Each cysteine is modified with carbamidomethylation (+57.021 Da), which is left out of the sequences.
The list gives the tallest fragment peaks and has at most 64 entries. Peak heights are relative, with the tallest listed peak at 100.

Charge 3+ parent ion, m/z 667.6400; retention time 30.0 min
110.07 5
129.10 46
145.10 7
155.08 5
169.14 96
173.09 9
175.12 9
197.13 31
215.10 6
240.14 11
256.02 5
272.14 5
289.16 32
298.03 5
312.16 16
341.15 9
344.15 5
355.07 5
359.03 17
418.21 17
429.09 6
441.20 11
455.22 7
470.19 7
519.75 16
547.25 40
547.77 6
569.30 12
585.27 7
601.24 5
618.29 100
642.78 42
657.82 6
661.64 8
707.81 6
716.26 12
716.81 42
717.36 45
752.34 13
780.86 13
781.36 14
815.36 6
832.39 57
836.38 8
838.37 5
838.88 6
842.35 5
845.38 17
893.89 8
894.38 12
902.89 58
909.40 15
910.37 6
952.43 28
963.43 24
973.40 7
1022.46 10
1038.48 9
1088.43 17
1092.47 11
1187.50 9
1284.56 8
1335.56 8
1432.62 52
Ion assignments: 175.12 y1 +R; 289.16 y2 +N; 418.21 y3 +E; 547.25 y4 +E; 618.29 y5 +A; 717.36 y6 +V; 832.39 y7 +D; 963.43 y8 +M; 1092.47 y9 +E; 1335.56 y12 +GGE; 1432.62 y13 +P; 716.81 y13++; 780.86 y14++ +K; 845.38 y15++ +E; 902.89 y16++ +D; 952.43 y17++ +V; 197.13 b2 +PV; 312.16 b3 +D; 441.20 b4 +E; 569.30 b5 +K; 455.22 b9++; 1038.48 b10 +E; 519.75 b10++; 585.27 b11++ +M; 1284.56 b12 +D; 642.78 b12++; 272.14 y2-NH3; 815.36 y7-NH3; 707.81 y13-H2O++; 836.38 y15-H2O++; 893.89 y16-H2O++; 894.38 y16-NH3++; 169.14 a2; 661.64 precursor-H2O+++; 155.08 internal PG; 215.10 internal VD; 341.15 internal PGGE; 344.15 internal VDE; 470.19 internal PGGEE; 781.36 y14++ 13C
Peptide: PVDEKPGGEEMDVAEENR (0.99)
Modified residues: none
Monoisotopic mass: 1999.8793 Da
Bonds covered: 15 of 17
Source protein: Testis-specific Y-encoded-like protein 6 (TSPYL6, Q8N831)
Location: 161-178
Organism: Homo sapiens
Order not shown by the fragments: G7-E9

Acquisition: Source species: Homo sapiens. Fragmentation method: HCD.